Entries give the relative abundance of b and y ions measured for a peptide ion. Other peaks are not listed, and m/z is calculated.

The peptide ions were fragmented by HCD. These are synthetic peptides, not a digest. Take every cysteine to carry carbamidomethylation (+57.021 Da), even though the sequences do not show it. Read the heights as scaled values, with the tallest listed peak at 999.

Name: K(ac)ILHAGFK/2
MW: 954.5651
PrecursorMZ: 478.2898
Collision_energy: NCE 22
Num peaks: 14
147.11 180 y1
284.20 340 b2
294.18 30 y2
336.70 10 y6 2+
351.20 90 y3
397.28 80 b3
422.24 160 y4
534.34 80 b4
559.30 250 y5
605.38 70 b5
662.40 50 b6
672.38 999 y6
785.47 120 y7
809.47 260 b7

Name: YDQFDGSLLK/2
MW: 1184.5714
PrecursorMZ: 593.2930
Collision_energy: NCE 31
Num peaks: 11
147.11 270 y1
260.20 280 y2
279.10 450 b2
373.28 130 y3
407.16 280 b3
460.31 90 y4
517.33 559 y5
632.36 779 y6
779.43 999 y7
907.49 470 y8
1022.52 669 y9

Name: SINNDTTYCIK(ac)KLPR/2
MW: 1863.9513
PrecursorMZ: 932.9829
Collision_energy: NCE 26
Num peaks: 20
175.12 20 y1
201.12 60 b2
272.17 390 y2
385.26 250 y3
513.35 130 y4
544.24 50 b5
661.37 250 y10 2+
683.46 200 y5
718.88 30 y11 2+
775.90 270 y12 2+
796.54 40 y6
832.92 999 y13 2+
956.57 280 y7
1119.63 310 y8
1220.68 310 y9
1321.73 250 y10
1436.76 100 y11
1550.80 50 y12
1593.79 50 b13
1664.84 40 y13

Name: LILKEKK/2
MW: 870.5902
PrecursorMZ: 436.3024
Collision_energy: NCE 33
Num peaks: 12
147.11 230 y1
227.18 320 b2
275.21 340 y2
323.22 80 y5 2+
340.26 20 b3
379.76 120 y6 2+
404.25 260 y3
532.35 330 y4
597.40 80 b5
645.43 999 y5
725.49 20 b6
758.51 220 y6

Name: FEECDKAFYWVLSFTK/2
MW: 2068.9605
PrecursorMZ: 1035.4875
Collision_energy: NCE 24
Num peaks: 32
147.11 90 y1
248.16 380 y2
277.12 180 b2
395.23 320 y3
406.16 130 b3
482.26 659 y4
566.19 110 b4
595.34 500 y5
681.22 420 b5
688.78 120 b10 2+
694.41 290 y6
738.32 140 b11 2+
794.86 40 b12 2+
809.31 280 b6
832.91 380 y13 2+
838.38 70 b13 2+
897.43 999 y14 2+
961.95 160 y15 2+
962.43 260 b15 2+
1027.42 400 b8
1043.56 330 y8
1261.66 500 y10
1376.56 130 b10
1389.76 200 y11
1475.63 210 b11
1504.78 120 y12
1588.71 180 b12
1664.81 80 y13
1675.75 100 b13
1793.86 30 y14
1822.81 50 b14
1923.86 30 b15

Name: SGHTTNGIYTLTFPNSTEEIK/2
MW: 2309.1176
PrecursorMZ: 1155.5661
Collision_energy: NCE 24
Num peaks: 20
260.20 71 y2
282.12 143 b3
383.17 214 b4
484.22 71 b5
598.26 143 b6
655.28 71 b7
768.36 500 b8
917.46 999 y8
931.43 285 b9
1032.47 143 b10
1064.53 357 y9
1083.54 285 y19 2+
1145.56 214 b11
1165.57 500 y10
1246.61 143 b12
1278.66 214 y11
1379.71 214 y12
1393.67 285 b13
1542.77 428 y13
1712.87 143 y15

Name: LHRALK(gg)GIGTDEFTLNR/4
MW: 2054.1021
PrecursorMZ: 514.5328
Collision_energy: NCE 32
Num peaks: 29
175.12 110 y1
201.63 20 y3 2+
251.15 100 b2
252.15 60 y4 2+
289.16 240 y2
296.19 10 b5 2+
325.68 40 y5 2+
402.25 559 y3
407.25 50 b3
417.26 70 b6 2+
426.24 10 b11 3+
445.77 80 b7 2+
478.29 50 b4
498.24 10 y8 2+
502.31 150 b8 2+
503.29 999 y4
518.28 40 b13 3+
530.82 60 b9 2+
581.35 50 b10 2+
591.37 130 b5
638.86 270 b11 2+
650.36 400 y5
703.38 250 b12 2+
776.92 30 b13 2+
779.40 50 y6
833.51 100 b6
890.53 50 b7
894.43 20 y7
1003.62 50 b8

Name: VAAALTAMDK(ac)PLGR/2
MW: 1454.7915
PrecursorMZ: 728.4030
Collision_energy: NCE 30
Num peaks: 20
171.11 210 b2
175.12 30 y1
232.14 70 y2
242.15 340 b3
313.19 250 b4
426.27 80 b5
429.73 10 y7 2+
442.28 330 y4
515.77 10 y9 2+
527.32 40 b6
572.31 10 y10 2+
598.36 50 b7
612.38 340 y5
727.41 290 y6
858.45 490 y7
929.49 649 y8
1030.54 999 y9
1143.62 410 y10
1214.66 140 y11
1285.69 90 y12

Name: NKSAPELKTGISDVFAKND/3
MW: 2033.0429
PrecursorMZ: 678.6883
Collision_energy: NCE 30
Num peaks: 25
243.15 685 b2
248.09 514 y2
330.18 342 b3
376.18 685 y3
401.21 657 b4
447.22 485 y4
513.78 86 b10 2+
570.32 86 b11 2+
594.29 485 y5
627.31 200 b6
647.84 143 y12 2+
671.35 257 b13 2+
693.36 285 y6
704.38 257 y13 2+
720.89 228 b14 2+
740.39 371 b7
794.42 114 b15 2+
817.43 799 y15 2+
829.94 200 b16 2+
852.94 400 y16 2+
893.99 114 b17 2+
895.42 342 y8
896.46 999 y17 2+
1065.52 200 y10
1166.57 371 y11

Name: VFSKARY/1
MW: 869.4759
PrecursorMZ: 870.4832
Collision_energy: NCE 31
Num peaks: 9
182.08 100 y1
247.14 220 b2
334.18 240 b3
338.18 280 y2
409.22 280 y3
533.31 549 b5
537.31 230 y4
624.35 240 y5
689.41 999 b6

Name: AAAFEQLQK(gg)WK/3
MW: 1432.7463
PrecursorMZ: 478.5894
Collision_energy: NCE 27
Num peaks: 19
143.08 929 b2
147.11 300 y1
214.12 250 b3
333.19 609 y2
361.19 80 b4
408.74 100 y5 2+
472.77 90 y6 2+
490.23 120 b5
537.29 220 y7 2+
575.33 949 y3
610.82 519 y8 2+
618.29 210 b6
646.34 709 y9 2+
681.86 210 y10 2+
703.39 999 y4
731.37 80 b7
816.47 719 y5
944.53 470 y6
1073.57 400 y7

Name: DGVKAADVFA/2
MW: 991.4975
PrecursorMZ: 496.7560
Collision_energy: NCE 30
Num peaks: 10
237.12 519 y2
272.12 20 b3
329.16 20 b7 2+
400.22 20 b4
471.26 50 b5
542.29 110 b6
657.32 450 b7
721.39 30 y7
756.39 999 b8
903.46 40 b9